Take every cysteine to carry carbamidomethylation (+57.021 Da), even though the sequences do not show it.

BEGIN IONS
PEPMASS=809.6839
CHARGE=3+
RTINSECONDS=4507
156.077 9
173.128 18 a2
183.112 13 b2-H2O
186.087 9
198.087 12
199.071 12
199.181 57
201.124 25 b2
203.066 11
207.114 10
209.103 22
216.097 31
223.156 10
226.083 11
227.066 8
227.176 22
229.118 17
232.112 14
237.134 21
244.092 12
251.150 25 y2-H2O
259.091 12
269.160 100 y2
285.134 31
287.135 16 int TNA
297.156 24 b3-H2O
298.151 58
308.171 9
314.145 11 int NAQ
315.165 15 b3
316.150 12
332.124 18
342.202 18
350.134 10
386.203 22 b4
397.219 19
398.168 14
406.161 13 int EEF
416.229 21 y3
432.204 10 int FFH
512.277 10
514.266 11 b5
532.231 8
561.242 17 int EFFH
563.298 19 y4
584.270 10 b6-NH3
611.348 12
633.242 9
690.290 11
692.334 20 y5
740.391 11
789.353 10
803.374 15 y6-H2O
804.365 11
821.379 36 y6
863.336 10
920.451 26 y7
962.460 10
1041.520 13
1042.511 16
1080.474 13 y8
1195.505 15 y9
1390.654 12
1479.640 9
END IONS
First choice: VTNAQSEGTTNEDCVEEFFHL
Assignment confidence: almost certain
Formula: C102H151N27O40S | Matched intensity: 43% | Cleavages seen: 12 of 20 | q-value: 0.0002 | Neutral mass: 2426.030 Da | Cleavage: one end was not made by the enzyme

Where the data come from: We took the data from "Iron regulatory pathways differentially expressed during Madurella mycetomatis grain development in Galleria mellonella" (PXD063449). The sample originates from Madurella mycetomatis. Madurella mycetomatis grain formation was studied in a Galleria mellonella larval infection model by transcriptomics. Conditions of this sample: strain: MM55; material: mycelia; treatment: iron limitation; time: 7 days; medium: iron-deplete yeast nitrogen base with glucose and glutamine, pH 6.5; extract: SDS lysate, FASP tryptic digest. Digestion of the proteins employed trypsin. Instrument and fragmentation method: Q Exactive, HCD.